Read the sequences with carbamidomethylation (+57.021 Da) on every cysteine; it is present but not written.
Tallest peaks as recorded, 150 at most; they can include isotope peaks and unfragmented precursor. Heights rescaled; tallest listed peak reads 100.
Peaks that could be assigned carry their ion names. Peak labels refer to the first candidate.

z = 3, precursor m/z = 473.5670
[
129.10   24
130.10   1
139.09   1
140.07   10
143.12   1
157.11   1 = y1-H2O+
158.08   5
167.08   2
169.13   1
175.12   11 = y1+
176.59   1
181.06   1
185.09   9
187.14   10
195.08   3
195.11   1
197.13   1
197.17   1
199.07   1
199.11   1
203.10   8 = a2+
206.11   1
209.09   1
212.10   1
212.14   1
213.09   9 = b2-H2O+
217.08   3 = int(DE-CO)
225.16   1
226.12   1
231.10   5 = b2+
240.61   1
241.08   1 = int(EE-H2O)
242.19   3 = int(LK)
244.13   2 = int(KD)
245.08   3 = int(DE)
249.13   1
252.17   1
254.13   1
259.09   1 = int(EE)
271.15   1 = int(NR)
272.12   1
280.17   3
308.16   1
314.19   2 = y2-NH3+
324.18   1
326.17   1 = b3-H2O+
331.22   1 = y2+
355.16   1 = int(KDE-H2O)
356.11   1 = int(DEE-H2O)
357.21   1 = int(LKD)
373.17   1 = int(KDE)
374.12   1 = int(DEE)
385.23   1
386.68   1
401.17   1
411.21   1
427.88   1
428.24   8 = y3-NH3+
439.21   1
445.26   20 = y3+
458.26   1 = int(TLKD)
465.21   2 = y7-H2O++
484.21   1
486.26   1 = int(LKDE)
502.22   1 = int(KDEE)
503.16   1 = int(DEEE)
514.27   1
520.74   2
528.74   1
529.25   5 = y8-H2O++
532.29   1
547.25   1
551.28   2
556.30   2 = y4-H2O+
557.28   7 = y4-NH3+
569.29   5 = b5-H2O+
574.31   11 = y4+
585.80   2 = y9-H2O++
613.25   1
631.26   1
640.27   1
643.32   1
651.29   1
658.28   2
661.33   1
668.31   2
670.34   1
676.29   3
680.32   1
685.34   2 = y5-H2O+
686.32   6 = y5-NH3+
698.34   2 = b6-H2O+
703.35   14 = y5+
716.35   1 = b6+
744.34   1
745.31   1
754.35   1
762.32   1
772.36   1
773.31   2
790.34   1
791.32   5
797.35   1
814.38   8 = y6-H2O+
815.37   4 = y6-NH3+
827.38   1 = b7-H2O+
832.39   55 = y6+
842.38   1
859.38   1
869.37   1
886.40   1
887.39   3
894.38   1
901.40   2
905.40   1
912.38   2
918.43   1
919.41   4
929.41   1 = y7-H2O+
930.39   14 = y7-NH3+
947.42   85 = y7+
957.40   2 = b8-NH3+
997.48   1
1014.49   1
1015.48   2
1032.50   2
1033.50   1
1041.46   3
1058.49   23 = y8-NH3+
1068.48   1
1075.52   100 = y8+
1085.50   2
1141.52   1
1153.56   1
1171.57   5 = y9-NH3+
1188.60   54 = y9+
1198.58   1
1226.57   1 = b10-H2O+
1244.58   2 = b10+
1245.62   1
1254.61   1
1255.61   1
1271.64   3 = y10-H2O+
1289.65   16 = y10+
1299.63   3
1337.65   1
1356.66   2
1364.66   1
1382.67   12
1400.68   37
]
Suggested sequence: ETLKDEEENRR 99%
Modifications: none; Molecular formula: C56H95N19O24; Calculated mass: 1417.6797 Da; Matched intensity: 71%; Cleavages seen: 10 of 10; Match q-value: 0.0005; Protein's organism: Caenorhabditis elegans; Observed mass: 1417.679 Da; Peptide ends: one end was not made by the enzyme

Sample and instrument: Sample source (organism): Caenorhabditis elegans. The sample: strain: syp-4::ha(ie29); gfp::cosa-1(meIs8); genotype: HA-tagged SYP-4, GFP-tagged COSA-1; material: meiotic nuclei from germline; time: young adult (48 hours after L1); medium: peptone-enriched nematode growth medium with E. coli OP50; treatment: bait: anti-HA antibody (SYP-4::HA); extract: anti-HA immunoprecipitation, in-gel digestion. Peptides were produced with chymotrypsin as the protease.